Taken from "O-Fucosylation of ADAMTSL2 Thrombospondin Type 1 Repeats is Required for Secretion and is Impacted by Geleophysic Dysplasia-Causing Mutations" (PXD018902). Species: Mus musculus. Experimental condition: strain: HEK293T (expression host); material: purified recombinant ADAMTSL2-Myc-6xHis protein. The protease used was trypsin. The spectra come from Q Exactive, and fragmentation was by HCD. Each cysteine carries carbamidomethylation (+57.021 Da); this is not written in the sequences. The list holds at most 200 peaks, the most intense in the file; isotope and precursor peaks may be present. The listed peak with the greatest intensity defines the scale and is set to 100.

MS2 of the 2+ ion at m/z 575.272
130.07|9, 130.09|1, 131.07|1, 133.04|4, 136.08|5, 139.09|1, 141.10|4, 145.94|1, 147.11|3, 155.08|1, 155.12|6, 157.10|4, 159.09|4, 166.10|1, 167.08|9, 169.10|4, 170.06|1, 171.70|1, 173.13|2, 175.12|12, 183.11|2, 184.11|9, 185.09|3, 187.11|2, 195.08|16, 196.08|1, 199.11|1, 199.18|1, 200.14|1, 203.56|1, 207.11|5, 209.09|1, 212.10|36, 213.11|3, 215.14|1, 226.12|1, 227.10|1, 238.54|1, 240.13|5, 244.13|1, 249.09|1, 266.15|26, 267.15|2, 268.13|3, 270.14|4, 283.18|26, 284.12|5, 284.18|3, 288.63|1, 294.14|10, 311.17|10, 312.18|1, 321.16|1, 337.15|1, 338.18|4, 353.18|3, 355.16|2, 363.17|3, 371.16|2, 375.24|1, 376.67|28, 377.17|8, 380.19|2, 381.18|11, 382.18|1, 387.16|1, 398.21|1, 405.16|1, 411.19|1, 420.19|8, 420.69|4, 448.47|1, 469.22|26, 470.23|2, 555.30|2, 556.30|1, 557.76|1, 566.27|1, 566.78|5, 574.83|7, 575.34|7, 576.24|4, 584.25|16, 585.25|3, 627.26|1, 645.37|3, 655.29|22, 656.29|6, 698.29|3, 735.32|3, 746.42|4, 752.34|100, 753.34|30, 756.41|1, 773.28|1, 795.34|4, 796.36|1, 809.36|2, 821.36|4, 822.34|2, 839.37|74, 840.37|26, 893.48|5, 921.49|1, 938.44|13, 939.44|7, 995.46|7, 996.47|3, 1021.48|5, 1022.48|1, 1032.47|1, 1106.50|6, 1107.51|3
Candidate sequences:
- [+26.0157]-QGVSPADMYR (prob. 85%)
Calculated mass: 1148.5284 Da | Explained intensity: 77% | Protein match: ADAMTS-like protein 2 (Adamtsl2, Q7TSK7) | Position in protein: 564-573 | Taxon: Mus musculus | Neutral mass: 1148.529 Da
Marked peaks: 136.08 Imm-Y; 141.10 PA-CO internal; 155.08 b1+; 157.10 GV internal; 167.08 SP-H2O internal; 169.10 PA internal; 175.12 y1+; 184.11 a2+; 185.09 SP internal; 187.11 VS internal; 195.08 b2-NH3+; 196.08 b2-NH3+ iso1; 212.10 b2+; 213.11 b2+ iso1; 226.12 GVS-H2O internal; 244.13 GVS internal; 283.18 a3+; 284.12 PAD internal; 284.18 a3+ iso1; 294.14 b3-NH3+; 311.17 b3+; 312.18 b3+ iso1; 321.16 y2-NH3+; 338.18 y2+; 371.16 SPAD internal; 376.67 y6++; 377.17 y6++ iso1; 380.19 b4-H2O+; 381.18 b4-NH3+; 382.18 b4-NH3+ iso1; 398.21 b4+; 411.19 y7-H2O++; 420.19 y7++; 420.69 y7++ iso1; 469.22 y3+; 470.23 y3+ iso1; 566.27 p-H2O++; 584.25 y4+; 585.25 y4+ iso1; 655.29 y5+; 656.29 y5+ iso1; 735.32 y6-NH3+; 752.34 y6+; 753.34 y6+ iso1; 821.36 y7-H2O+; 822.34 y7-NH3+; 839.37 y7+; 840.37 y7+ iso1; 938.44 y8+; 939.44 y8+ iso1; 995.46 y9+; 996.47 y9+ iso1